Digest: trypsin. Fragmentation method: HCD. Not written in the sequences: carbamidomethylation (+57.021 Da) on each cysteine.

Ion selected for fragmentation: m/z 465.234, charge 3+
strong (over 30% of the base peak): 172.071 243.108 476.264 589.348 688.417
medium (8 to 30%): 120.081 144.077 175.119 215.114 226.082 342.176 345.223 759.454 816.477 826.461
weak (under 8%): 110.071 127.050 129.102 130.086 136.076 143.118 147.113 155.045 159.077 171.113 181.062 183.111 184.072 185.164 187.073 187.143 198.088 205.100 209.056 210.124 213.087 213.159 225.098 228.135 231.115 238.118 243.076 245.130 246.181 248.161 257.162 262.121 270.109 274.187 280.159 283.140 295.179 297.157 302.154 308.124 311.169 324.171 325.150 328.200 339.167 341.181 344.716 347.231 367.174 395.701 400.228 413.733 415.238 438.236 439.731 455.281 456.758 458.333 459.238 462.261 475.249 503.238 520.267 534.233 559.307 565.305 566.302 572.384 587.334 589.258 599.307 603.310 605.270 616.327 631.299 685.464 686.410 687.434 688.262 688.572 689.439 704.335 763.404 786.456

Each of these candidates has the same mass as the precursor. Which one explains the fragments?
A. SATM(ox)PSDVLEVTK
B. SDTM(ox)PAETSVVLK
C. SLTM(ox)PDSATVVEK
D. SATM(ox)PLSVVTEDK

A

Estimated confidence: almost certain
Annotated peaks: y1 = 147.11 | y2 = 248.16 | y3 = 347.23 | y4 = 476.26 | y5 = 589.35 | y5++ = 295.18 | y6 = 688.42 | y6++ = 344.72 | b2 = 159.08 | y1-H2O = 129.10 | y1-NH3 = 130.09 | b7-H2O = 688.26 | precursor-H2O+++ = 459.24
Another precursor seems to contribute: NGAVIMAVR/2 at m/z 465.76, with b2 = 172.07 | y1 = 175.12 | b3 = 243.11 | y2 = 274.19 | b4 = 342.18 | y3 = 345.22 | y7 = 759.45 | y8 = 816.48